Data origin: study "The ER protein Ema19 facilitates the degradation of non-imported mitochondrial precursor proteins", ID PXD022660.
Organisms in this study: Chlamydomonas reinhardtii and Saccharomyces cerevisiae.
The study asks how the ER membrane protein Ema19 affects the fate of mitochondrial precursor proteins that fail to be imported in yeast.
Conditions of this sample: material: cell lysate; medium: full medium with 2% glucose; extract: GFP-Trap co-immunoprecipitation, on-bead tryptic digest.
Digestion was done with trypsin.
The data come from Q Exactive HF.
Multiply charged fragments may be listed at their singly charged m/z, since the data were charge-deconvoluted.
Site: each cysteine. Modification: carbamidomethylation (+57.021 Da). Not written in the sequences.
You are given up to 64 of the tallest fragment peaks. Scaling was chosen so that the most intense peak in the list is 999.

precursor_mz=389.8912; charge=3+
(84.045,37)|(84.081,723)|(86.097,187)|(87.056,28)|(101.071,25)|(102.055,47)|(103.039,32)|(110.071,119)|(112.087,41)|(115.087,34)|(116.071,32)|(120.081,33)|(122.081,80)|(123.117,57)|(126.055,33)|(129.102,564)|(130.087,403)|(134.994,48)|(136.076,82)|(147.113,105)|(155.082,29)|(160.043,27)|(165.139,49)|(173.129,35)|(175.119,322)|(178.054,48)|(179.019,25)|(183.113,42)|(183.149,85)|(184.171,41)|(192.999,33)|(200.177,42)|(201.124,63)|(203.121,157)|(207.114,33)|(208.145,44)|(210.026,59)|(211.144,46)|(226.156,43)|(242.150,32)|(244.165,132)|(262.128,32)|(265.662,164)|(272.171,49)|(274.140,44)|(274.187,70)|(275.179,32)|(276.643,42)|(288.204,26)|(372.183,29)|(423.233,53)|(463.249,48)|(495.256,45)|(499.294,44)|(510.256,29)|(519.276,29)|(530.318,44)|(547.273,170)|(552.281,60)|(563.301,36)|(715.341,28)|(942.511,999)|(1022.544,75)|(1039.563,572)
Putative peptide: KPPLSDAQRR
Est. probability: 0.99
Next best: none close
PTMs: none | Molecular formula: C49H86N18O15 | From protein: Nuclear polyadenylated RNA-binding protein 3 (NAB3, P38996) | Taxon: Saccharomyces cerevisiae | Residues whose order the peaks leave open: L4-D6, A7-R9
Marked peaks:
- imm Q-NH3, 84.045
- imm K-NH3, 84.081
- imm L/I, 86.097
- imm Q, 101.071
- imm R-NH3, 112.087
- y(1), 175.119
- b(2)-H2O, 208.145
- b(2), 226.156
- y(4)(2+), 265.662
- y(7)(2+), 423.233
- y(8)-NH3(2+), 463.249
- internal PPLSD, 510.256
- y(4), 530.318
- y(6)-NH3, 715.341
- y(8), 942.511
- y(9)-NH3, 1022.544
- y(9), 1039.563